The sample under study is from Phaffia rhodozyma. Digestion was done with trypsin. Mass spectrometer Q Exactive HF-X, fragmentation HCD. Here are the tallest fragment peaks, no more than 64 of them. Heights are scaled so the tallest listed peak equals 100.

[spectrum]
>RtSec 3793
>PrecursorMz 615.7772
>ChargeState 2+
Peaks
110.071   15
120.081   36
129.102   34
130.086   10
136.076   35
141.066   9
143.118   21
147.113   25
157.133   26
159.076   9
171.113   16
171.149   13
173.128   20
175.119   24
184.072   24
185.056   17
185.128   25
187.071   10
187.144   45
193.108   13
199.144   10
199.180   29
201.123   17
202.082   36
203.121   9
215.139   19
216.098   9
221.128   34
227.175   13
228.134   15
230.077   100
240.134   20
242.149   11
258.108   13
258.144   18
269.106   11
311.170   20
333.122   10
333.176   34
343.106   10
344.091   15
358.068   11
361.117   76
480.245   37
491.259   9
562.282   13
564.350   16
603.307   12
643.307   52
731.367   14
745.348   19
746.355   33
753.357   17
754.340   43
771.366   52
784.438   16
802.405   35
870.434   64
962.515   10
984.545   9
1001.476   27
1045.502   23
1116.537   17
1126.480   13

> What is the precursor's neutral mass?
The calculation (m/z − 1.00728) × 2 returns 1229.540 Da.

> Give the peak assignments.
| m/z | ion |
|---|---|
| 147.11 | y1+ |
| 333.18 | y3+ |
| 480.25 | y4+ |
| 643.31 | y5+ |
| 771.37 | y6+ |
| 870.43 | y7+ |
| 1001.48 | y8+ |
| 230.08 | b2+ |
| 361.12 | b3+ |
| 129.10 | y1-H2O+ |
| 130.09 | y1-NH3+ |
| 258.14 | y2-H2O+ |
| 753.36 | y6-H2O+ |
| 754.34 | y6-NH3+ |
| 343.11 | b3-H2O+ |
| 344.09 | b3-NH3+ |
| 202.08 | a2+ |
| 333.12 | a3+ |
| 159.08 | internal GE-CO |
| 187.07 | internal GE |
| 228.13 | internal VQ |
| 120.08 | immonium F |
| 136.08 | immonium Y |

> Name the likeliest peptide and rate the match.
* NDMVQYFGEK (99%)